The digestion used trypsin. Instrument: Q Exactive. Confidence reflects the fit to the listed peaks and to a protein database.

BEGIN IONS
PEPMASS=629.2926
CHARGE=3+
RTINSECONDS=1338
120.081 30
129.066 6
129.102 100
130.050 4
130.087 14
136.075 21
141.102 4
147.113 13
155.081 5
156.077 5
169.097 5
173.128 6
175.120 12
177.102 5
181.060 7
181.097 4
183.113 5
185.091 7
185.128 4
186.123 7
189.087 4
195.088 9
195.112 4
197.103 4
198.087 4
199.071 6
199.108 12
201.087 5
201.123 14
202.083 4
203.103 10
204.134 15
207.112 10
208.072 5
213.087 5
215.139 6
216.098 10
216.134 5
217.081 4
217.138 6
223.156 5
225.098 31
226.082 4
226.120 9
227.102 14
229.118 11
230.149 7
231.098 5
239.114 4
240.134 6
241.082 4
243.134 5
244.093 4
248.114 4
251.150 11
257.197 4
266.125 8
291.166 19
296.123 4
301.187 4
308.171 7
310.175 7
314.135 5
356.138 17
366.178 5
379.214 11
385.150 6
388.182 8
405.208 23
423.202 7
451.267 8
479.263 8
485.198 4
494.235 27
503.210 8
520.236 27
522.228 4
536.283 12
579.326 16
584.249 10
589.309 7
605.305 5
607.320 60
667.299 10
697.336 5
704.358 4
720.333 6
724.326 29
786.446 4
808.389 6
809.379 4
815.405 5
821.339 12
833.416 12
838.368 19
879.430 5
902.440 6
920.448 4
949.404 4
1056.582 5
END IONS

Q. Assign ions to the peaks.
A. 147.11 is y1 +K | 204.13 is y2 +G | 291.17 is y3 +S | 405.21 is y4 +N | 520.24 is y5 +D | 667.30 is y6 +F | 724.33 is y7 +G | 838.37 is y8 +N | 229.12 is b2 +ID | 479.26 is b4 +LH | 240.13 is b4²⁺ | 536.28 is b5 +G | 607.32 is b6 +A | 833.42 is b8 +PE | 920.45 is b9 +S | 129.10 is y1-H2O | 130.09 is y1-NH3 | 186.12 is y2-H2O | 388.18 is y4-NH3 | 503.21 is y5-NH3 | 821.34 is y8-NH3 | 949.40 is y9-NH3 | 589.31 is b6-H2O | 815.41 is b8-H2O | 902.44 is b9-H2O | 201.12 is a2 | 451.27 is a4 | 579.33 is a6 | 226.12 is internal GAP | 266.13 is internal HGA | 296.12 is internal PES-H2O | 308.17 is internal LHG | 314.14 is internal PES | 366.18 is internal DLH | 423.20 is internal DLHG | 120.08 is immonium F

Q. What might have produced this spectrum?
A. IDLHGAPESQNGFDNSGK (confidence 0.99)

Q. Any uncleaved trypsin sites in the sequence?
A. No.

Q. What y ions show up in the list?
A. y1, y2, y3, y4, y5, y6, y7 and y8.

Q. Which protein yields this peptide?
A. glucan 1,3-beta-glucosidase (AA0117_g8898, A0A177DD91, Alternaria alternata), residues 145 to 162.

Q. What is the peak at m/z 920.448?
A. Assignment for m/z 920.448: b9, i.e. the first 9 residues (IDLHGAPES), charge 1+.